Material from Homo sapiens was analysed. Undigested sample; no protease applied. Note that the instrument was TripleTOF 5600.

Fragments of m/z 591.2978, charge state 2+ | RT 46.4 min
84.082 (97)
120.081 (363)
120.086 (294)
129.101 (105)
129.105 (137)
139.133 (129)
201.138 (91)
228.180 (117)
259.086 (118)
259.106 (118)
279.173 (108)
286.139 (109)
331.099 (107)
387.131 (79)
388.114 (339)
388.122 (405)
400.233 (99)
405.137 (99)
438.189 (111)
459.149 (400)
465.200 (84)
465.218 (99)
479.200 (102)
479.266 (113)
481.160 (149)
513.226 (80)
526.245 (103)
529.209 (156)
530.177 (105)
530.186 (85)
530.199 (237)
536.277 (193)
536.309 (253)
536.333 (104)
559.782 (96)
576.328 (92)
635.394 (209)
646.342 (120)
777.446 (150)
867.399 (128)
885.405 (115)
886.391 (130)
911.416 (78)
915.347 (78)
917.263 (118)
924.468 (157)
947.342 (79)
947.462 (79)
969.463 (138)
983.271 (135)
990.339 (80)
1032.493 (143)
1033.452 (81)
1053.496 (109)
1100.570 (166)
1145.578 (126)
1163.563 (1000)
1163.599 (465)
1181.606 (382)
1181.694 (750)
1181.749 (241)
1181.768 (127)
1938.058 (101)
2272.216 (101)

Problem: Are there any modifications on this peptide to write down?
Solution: Yes. Present: oxidation on M3.

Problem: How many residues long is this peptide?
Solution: Length: 10 residues.

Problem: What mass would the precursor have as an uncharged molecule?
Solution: It is 1180.581 Da, since (m/z − 1.00728) × 2 gives that value.

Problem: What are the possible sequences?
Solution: QEM[+15.9949]AAVKEFL, probability 0.99

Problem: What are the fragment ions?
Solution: 84.082 (K-NH3 immonium); 120.081 (F immonium); 279.173 (y(2)); 387.131 (b(3)-H2O); 388.114 (b(3)-NH3); 405.137 (b(3)); 459.149 (b(4)-NH3); 529.209 (b(5)-H2O); 530.186 (b(5)-NH3); 536.309 (y(4)); 635.394 (y(5)); 777.446 (y(7)); 885.405 (b(8)-H2O); 886.391 (b(8)-NH3); 924.468 (y(8)); 1032.493 (b(9)-H2O); 1033.452 (b(9)-NH3); 1053.496 (y(9))